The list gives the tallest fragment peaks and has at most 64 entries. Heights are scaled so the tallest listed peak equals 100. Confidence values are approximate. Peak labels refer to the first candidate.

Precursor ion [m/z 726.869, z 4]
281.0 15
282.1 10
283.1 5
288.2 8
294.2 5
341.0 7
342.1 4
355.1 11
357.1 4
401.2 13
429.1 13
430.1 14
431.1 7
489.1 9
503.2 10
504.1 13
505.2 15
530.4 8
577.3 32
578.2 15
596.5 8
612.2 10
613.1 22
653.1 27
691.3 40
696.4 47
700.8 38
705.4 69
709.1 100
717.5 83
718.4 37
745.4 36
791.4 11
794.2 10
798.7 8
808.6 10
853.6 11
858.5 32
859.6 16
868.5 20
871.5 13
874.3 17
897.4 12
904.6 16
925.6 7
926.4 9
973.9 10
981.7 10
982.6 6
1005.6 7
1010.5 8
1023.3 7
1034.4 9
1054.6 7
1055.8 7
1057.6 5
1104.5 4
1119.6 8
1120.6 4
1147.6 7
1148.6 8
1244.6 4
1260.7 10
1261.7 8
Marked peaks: 705.4 [y6] | 1057.6 [y9] | 294.2 [b3] | 868.5 [b7] | 1054.6 [b8] | 596.5 [b9++] | 717.5 [b11++] | 874.3 [b14++] | 981.7 [b16++] | 853.6 [b21+++] | 925.6 [y8-H2O] | 808.6 [b13-H2O++] | 926.4 [y16++ or y8-NH3]
Peptide: GHVLQFE(+57.02)WHQNSLLTNTHPNFLSK, 50%; GH(+57.02)VLQFEWHQNSLLTNTHPNFLSK, 15%; none of these, 35%
Positional isomers that this scan does not fully resolve.
Precursor neutral mass: 2903.447 Da

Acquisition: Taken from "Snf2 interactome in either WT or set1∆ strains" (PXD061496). The sample was taken from Saccharomyces cerevisiae. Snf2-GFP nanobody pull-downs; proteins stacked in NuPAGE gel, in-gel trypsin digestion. Experimental condition: material: Snf2-GFP affinity purification; extract: GFP nanobody pull-down, in-gel trypsin digest. Digestion enzyme: trypsin. Data acquired on Orbitrap Fusion. Fragment tolerance: 0.5 m/z.